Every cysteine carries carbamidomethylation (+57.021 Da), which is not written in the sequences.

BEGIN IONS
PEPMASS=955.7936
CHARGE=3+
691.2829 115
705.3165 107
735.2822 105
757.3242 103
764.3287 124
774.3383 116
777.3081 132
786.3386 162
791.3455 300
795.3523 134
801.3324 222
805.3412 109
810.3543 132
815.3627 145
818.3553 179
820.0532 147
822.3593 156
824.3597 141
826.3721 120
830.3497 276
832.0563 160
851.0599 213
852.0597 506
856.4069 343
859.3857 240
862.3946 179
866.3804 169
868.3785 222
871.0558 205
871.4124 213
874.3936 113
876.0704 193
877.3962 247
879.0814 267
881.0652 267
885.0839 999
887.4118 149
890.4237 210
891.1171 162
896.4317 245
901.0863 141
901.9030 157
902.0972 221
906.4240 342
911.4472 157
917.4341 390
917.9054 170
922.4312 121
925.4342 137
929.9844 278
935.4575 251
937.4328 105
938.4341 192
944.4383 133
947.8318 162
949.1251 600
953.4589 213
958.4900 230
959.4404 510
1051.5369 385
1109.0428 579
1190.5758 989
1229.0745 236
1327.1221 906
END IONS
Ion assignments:
m/z 929.9844: y16(2+)
m/z 1051.5369: y18(2+) +NE
m/z 1109.0428: y19(2+) +D
m/z 1190.5758: y20(2+) +Y
m/z 1327.1221: y22(2+) +SW
m/z 885.0839: y22(3+)
m/z 935.4575: b16(2+)
Putative peptide: LVSWYDNETGYSNKVLDLIAHISK[Succinyl]
Match probability: 0.40
Precursor neutral mass: 2864.359 Da

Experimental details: The digesting enzyme was trypsin.